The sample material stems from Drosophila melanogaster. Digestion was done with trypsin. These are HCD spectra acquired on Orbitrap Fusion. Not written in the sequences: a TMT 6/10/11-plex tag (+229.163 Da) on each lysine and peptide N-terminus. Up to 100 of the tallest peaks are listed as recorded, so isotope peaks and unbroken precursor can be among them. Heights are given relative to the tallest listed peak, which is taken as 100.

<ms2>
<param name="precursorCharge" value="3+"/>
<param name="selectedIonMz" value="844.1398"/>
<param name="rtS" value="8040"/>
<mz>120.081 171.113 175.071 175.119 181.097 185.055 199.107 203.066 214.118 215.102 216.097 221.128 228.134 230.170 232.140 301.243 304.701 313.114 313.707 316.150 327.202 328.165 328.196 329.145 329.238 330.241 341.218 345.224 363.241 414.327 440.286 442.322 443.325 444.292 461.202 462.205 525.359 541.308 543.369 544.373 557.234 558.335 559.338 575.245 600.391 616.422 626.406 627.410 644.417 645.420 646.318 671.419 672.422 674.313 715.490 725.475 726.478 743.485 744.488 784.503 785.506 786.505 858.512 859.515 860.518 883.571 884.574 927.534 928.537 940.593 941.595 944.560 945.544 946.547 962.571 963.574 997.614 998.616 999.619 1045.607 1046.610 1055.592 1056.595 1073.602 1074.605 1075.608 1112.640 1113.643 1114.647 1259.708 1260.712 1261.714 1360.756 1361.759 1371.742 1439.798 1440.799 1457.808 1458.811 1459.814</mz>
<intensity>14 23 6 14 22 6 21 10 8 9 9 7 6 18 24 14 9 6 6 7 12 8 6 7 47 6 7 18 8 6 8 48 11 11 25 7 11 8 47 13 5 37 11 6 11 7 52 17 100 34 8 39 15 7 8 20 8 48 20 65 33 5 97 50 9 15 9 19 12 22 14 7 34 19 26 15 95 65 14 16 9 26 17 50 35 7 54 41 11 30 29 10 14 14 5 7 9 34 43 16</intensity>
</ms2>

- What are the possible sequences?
    VITTVDSQPTFDGGVLINVLGR [99%]

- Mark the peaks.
  - 175.119: y1
- 232.140: y2
- 345.224: y3
- 444.292: y4
- 558.335: y5
- 671.419: y6
- 784.503: y7
- 883.571: y8
- 940.593: y9
- 997.614: y10
- 1112.640: y11
- 1259.708: y12
- 1360.756: y13
- 1457.808: y14
- 329.238: b1
- 442.322: b2
- 543.369: b3
- 644.417: b4
- 743.485: b5
- 858.512: b6
- 945.544: b7
- 1073.602: b8
- 328.196: y3-NH3
- 541.308: y5-NH3
- 1439.798: y14-H2O
- 525.359: b3-H2O
- 626.406: b4-H2O
- 725.475: b5-H2O
- 927.534: b7-H2O
- 1055.592: b8-H2O
- 301.243: a1
- 414.327: a2
- 616.422: a4
- 715.490: a5
- 1045.607: a8
- 171.113: LG internal
- 175.071: DS-CO internal
- 181.097: PT-H2O internal
- 185.055: DS-H2O internal
- 199.107: PT internal
- 203.066: DS internal
- 214.118: NV internal
- 215.102: VD internal
- 216.097: SQ internal
- 228.134: IN internal
- 316.150: TVD internal
- 327.202: INV internal
- 329.145: DGGV internal
- 341.218: LIN internal
- 440.286: VLIN internal
- 461.202: PTFD internal
- 575.245: PTFDGG internal
- 120.081: F immonium
- 230.170: cleaved tag
- 330.241: b1 isotope
- 443.325: b2 isotope
- 462.205: PTFD internal isotope
- 544.373: b3 isotope
- 559.338: y5 isotope
- 627.410: b4-H2O isotope
- 645.420: b4 isotope
- 672.422: y6 isotope
- 726.478: b5-H2O isotope
- 744.488: b5 isotope
- 785.506: y7 isotope
- 786.505: y7 2nd isotope
- 859.515: b6 isotope
- 860.518: b6 2nd isotope
- 884.574: y8 isotope
- 928.537: b7-H2O isotope
- 941.595: y9 isotope
- 946.547: b7 isotope
- 998.616: y10 isotope
- 999.619: y10 2nd isotope
- 1046.610: a8 isotope
- 1056.595: b8-H2O isotope
- 1074.605: b8 isotope
- 1075.608: b8 2nd isotope
- 1113.643: y11 isotope
- 1114.647: y11 2nd isotope
- 1260.712: y12 isotope
- 1261.714: y12 2nd isotope
- 1361.759: y13 isotope
- 1440.799: y14-H2O isotope
- 1458.811: y14 isotope
- 1459.814: y14 2nd isotope